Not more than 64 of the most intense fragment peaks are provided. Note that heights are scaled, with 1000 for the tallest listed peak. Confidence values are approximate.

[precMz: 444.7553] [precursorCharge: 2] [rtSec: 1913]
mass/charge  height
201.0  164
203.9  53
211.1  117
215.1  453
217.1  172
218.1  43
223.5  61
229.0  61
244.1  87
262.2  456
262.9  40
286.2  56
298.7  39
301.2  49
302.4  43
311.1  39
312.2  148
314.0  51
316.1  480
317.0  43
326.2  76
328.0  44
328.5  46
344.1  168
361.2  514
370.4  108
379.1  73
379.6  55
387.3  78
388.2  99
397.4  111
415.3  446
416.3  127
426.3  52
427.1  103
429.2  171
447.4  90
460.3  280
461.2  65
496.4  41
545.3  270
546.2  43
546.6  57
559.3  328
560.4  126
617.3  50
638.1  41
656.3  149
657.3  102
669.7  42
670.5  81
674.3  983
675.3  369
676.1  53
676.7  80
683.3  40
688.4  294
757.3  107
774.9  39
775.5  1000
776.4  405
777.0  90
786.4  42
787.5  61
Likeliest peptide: ISEVVVDK
Confidence: almost certain
Mods: none
Formula: C39H69N9O14
Calculated monoisotopic mass: 887.4964 Da
Precursor mass error: -0.4 ppm
Explained intensity: 40%
Observed mass: 887.496 Da
Residues whose order the peaks leave open: D7-K8
Peak annotations:
ion	m/z
y7	775.5
y3	361.2
y2	262.2
y7+i	776.4
y5	559.3
y6	688.4
y4	460.3
b4	429.2
b2	201.0
b3-18	312.2
y5+i	560.4
y7^2	388.2
y2-18	244.1
y4+i	461.2

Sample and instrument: The sample material stems from Arabidopsis thaliana. Recorded for this sample: genotype: DCS6 overexpression (YFP tag); treatment: immunoprecipitation bait DCS6 (YFP tag). The protease used was trypsin. Instrument: Orbitrap Fusion; fragmentation: HCD. Expect fragment mass errors of up to 0.5 m/z.